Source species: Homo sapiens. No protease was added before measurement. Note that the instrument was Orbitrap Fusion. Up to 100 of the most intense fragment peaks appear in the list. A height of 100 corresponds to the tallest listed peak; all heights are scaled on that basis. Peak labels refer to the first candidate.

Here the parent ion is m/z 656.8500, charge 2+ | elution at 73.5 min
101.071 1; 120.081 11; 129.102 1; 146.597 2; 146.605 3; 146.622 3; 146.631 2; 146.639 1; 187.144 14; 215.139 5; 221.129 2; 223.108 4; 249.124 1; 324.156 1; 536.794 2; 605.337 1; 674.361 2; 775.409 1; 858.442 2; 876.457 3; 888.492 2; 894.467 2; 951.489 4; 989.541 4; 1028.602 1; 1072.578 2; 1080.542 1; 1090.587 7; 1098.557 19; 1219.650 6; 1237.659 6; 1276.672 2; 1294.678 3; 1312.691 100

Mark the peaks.
223.108 y(2); 324.156 y(3); 894.467 y(8); 951.489 y(9); 1098.557 y(10); 215.139 b(2); 775.409 b(7); 888.492 b(8); 989.541 b(9); 1090.587 b(10); 1237.659 b(11); 876.457 y(8)-H2O; 1080.542 y(10)-H2O; 1072.578 b(10)-H2O; 536.794 b(10)-H2O++; 1219.650 b(11)-H2O; 187.144 a(2); 1312.691 prec; 221.129 TF-CO internal; 249.124 TF internal; 120.081 F immonium

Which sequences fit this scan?
TLFGNNKLTTFG
Confidence: very high

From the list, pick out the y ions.
y2, y3, y8, y9 and y10.

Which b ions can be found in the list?
b2, b7, b8, b9, b10 and b11.

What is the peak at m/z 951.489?
The peak at m/z 951.489 belongs to y(9), i.e. the last 9 residues (GNNKLTTFG), charge 1+.

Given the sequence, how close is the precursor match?
The m/z calculates to 656.8484, so the error is +2.4 ppm.